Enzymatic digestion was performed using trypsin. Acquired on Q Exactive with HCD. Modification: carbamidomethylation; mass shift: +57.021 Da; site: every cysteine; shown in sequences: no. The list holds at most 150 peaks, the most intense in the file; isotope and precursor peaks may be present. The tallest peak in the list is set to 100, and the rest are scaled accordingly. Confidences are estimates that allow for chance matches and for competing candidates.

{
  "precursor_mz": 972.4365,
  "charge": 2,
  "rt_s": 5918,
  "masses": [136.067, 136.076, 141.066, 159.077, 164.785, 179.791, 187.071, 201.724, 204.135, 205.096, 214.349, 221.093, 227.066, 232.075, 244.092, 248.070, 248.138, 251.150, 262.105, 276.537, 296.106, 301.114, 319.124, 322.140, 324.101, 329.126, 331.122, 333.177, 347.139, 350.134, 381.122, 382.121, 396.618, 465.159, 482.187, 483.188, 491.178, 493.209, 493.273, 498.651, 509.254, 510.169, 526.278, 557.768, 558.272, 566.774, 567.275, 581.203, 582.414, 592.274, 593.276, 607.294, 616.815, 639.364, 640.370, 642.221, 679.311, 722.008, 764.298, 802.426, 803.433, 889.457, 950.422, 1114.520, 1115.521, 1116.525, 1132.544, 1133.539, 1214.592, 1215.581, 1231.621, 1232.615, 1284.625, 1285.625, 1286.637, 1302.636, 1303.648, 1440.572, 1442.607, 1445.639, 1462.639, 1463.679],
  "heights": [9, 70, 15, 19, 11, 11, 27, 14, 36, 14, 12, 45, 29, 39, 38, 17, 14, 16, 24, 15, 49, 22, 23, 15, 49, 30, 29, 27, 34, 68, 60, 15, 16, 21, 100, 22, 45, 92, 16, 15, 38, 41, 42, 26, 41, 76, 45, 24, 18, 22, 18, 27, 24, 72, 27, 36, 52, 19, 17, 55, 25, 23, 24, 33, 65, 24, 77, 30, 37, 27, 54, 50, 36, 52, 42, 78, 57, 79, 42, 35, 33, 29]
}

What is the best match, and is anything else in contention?
QFLHIYSQDVACYGEN (prob. 0.99)

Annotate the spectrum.
136.076  imm. Y
159.077  int. GE-CO
187.071  int. GE
221.093  int. YG
232.075  int. AC
244.092  y2-H2O
248.138  a2
251.150  int. LH
262.105  y2
296.106  int. CY-CO
301.114  y3-H2O
319.124  y3
324.101  int. CY
350.134  int. YGE
381.122  int. CYG
382.121  int. CYG iso1
465.159  y4-NH3
482.187  y4
483.188  y4 iso1
509.254  b8++
510.169  int. CYGE
526.278  b4
557.768  b9-H2O++
558.272  b9-NH3++
566.774  b9++
567.275  b9++ iso1
607.294  b10-H2O++
639.364  b5
640.370  b5 iso1
642.221  y5
802.426  b6
803.433  b6 iso1
889.457  b7
1114.520  b9-H2O
1115.521  b9-NH3
1116.525  b9-NH3 iso1
1132.544  b9
1133.539  b9 iso1
1214.592  b10-NH3
1231.621  b10
1232.615  b10 iso1
1284.625  b11-H2O
1285.625  b11-NH3
1286.637  b11-NH3 iso1
1302.636  b11
1303.648  b11 iso1
1445.639  b12-NH3